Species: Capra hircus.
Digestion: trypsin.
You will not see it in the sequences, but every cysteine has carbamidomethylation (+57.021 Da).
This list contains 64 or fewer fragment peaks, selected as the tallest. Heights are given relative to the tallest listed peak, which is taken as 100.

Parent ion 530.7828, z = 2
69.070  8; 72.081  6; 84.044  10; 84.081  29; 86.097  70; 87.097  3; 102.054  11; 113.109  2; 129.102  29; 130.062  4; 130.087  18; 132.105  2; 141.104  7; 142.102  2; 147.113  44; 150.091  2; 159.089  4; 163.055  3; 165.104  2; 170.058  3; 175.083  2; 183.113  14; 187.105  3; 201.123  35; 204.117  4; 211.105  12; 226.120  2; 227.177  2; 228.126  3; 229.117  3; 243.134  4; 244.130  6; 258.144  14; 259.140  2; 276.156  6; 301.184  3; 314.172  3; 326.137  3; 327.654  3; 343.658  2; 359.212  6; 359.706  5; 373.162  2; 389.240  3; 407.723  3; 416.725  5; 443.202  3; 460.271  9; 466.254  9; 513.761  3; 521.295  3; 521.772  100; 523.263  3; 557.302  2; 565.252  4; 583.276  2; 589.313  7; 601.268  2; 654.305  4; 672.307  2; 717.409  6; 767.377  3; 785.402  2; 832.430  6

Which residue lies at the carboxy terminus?
It is lysine (K).

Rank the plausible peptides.
#1 EVDKEALEK (0.99)

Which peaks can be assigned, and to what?
521.772 (p-H2O++), 86.097 (Imm-L/I), 147.113 (y1), 201.123 (a2), 129.102 (y1-H2O), 84.081 (Imm-K-NH3), 130.087 (y1-NH3), 258.144 (y2-H2O), 211.105 (b2-H2O), 102.054 (a1), 84.044 (Imm-E-H2O), 460.271 (y4), 466.254 (y8++), 589.313 (y5), 72.081 (Imm-V), 832.430 (y7), 276.156 (y2), 717.409 (y6), 359.212 (y6++), 416.725 (y7++), 654.305 (b6-H2O), 243.134 (internal LE), 326.137 (b3-H2O), 407.723 (y7-H2O++), 229.117 (b2), 314.172 (internal EAL), 327.654 (b6-H2O++), 389.240 (y3), 767.377 (b7-H2O), 583.276 (b5-H2O), 601.268 (b5), 672.307 (b6), 785.402 (b7)

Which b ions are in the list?
b2, b5, b6 and b7.

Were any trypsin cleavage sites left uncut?
The peptide has 1, after K4.

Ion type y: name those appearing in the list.
y1, y2, y3, y4, y5, y6, y7 and y8.